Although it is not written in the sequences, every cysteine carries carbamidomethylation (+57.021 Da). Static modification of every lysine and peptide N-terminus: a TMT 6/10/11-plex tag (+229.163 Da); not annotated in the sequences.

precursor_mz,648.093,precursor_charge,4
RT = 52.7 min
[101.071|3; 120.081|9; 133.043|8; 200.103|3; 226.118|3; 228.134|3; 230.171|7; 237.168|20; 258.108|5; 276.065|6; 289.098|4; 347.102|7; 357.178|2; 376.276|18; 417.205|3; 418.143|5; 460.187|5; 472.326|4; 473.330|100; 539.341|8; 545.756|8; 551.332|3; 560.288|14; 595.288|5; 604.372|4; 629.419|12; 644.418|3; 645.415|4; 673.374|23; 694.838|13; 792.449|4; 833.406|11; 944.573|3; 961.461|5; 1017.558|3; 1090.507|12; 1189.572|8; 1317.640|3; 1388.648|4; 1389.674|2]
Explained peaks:
101.071  Q immonium
133.043  C(cam) immonium
200.103  internal-QA
228.134  internal-VQ
230.171  cleaved tag
237.168  y2²⁺
258.108  internal-QE
276.065  internal-CD
289.098  internal-CQ
347.102  internal-CDA
357.178  internal-QEV
376.276  y1
418.143  internal-CQE
460.187  internal-AICD
473.330  y2
560.288  b3
629.419  y4
673.374  b4
833.406  b5
961.461  b6
1090.507  b7
1189.572  b8
1317.640  b9
Rank 1: NSEICQEVQAICDALGVPK
Confidence in the match: confident, 99%
PTMs: only the fixed ones; Chemical formula: C104[13C]8H187N27[15N]2O36S2; Calculated mass: 2588.3344 Da; Backbone bonds with an ion: 10 of 18; Observed mass: 2588.343 Da; Residues the ladder does not order: N1-E3, A10-L15, G16-V17

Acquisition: Taxonomy: Rattus norvegicus. The sample: material: adenohypophysis; multiplexed conditions: negative control and GnRH (gonadorelin) treated. Enzyme used for proteolysis: trypsin. The instrument was Q Exactive HF, and the fragmentation method was HCD.